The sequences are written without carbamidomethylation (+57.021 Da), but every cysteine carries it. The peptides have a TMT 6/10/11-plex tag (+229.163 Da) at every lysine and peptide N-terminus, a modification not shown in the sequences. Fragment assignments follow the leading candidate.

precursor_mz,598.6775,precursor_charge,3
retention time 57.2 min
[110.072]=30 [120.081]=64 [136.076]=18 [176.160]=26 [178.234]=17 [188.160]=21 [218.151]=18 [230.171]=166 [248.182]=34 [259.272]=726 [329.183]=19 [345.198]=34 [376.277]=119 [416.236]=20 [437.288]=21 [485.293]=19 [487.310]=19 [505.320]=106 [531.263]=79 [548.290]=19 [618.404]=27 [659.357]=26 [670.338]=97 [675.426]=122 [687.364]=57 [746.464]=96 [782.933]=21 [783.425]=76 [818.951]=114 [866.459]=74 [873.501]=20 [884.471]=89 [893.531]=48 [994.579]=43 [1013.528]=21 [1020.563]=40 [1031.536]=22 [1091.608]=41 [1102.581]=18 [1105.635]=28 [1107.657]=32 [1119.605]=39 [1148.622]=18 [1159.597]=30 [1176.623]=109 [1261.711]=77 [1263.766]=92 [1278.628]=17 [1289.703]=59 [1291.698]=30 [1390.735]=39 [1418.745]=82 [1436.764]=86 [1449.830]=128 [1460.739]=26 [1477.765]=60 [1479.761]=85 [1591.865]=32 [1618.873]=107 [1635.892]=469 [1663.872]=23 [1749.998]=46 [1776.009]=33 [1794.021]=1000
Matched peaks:
imm(F)	120.08
cleaved tag	230.17
b1	345.20
y1	376.28
b2	416.24
y2-H2O	487.31
y2	505.32
b3	531.26
y3	618.40
b4-NH3	670.34
y4	675.43
b4	687.36
y5	746.46
b5-NH3	783.43
b6-NH3	884.47
y6	893.53
y7	994.58
b7-NH3	1031.54
a8	1091.61
b8-NH3	1102.58
y8	1107.66
b8	1119.61
b9-NH3	1159.60
b9	1176.62
a10	1261.71
y9	1263.77
b10	1289.70
b11	1418.75
y11	1449.83
p	1794.02
Assignment: DADRLTFAGIEK
Estimated confidence: confident, 99%
Other candidates: none found
PTMs: only the fixed ones
Elemental formula: C74[13C]8H134N18[15N]2O24
Precursor mass error: +1.0 ppm
Bonds covered: 11 of 11
Organism: Bacillus subtilis
Precursor neutral mass: 1793.011 Da
Stretches of unproven order: none

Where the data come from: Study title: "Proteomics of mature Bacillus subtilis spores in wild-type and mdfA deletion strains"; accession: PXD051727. The sample was obtained from Bacillus subtilis PY79. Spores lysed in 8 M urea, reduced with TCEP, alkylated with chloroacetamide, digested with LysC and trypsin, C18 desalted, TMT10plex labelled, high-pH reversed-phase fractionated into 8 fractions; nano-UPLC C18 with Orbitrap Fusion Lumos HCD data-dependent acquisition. Conditions of this sample: strain: PY79; material: mature spores; extract: high pH reversed-phase peptide fraction; fraction: 4. Proteolytic enzyme: trypsin.